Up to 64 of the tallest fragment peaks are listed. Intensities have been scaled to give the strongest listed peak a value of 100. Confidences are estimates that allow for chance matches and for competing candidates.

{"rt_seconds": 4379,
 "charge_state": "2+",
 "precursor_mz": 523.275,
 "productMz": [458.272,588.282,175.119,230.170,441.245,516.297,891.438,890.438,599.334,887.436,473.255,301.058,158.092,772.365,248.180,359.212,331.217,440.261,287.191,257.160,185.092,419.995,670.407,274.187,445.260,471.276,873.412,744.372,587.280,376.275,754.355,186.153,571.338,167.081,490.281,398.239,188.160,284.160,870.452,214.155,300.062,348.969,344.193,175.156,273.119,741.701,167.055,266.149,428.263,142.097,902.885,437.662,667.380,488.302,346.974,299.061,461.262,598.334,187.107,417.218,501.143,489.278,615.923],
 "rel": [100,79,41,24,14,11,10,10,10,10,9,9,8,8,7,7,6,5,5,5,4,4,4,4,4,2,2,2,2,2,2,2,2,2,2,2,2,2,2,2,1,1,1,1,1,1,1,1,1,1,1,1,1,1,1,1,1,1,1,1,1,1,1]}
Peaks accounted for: 158.09 [y(1)-NH3], 167.08 [int. PS-H2O], 175.12 [y(1)], 185.09 [int. PS], 187.11 [int. SV], 230.17 [intact tag], 257.16 [y(2)-NH3], 266.15 [int. PSV-H2O], 274.19 [y(2)], 284.16 [int. PSV], 331.22 [a(1)], 344.19 [y(3)-NH3], 359.21 [b(1)], 440.26 [y(4)-H2O], 441.25 [y(4)-NH3], 445.26 [a(2)], 458.27 [y(4)], 473.26 [b(2)], 588.28 [b(3)], 744.37 [a(5)], 754.36 [b(5)-H2O], 772.37 [b(5)]
Likeliest peptide: [TMT6plex]-ENDPSVR - probable
Modifications: a TMT 6/10/11-plex tag on the N-terminus
Elemental formula: C40[13C]4H73N12[15N]O16
Calculated mass: 1044.5403 Da
Intensity explained: 73%
Backbone bonds with an ion: 5 of 6
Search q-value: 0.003
Measured neutral mass: 1044.535 Da
Stretches of unproven order: P4-S5

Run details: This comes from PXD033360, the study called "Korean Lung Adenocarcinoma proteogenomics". This one is from Homo sapiens. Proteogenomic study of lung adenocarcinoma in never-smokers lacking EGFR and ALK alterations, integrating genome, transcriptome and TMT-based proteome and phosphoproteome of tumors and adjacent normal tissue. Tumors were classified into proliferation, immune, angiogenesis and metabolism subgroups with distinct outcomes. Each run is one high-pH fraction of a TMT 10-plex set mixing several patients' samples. Sample details: material: lung tissue; clinical group: never-smoker lung adenocarcinoma without EGFR or ALK alteration; extract: tryptic peptides, high-pH reversed-phase fraction, global proteome; fraction: 20. The protease here was trypsin. Peptides were fragmented with HCD and the spectra were recorded on Q Exactive.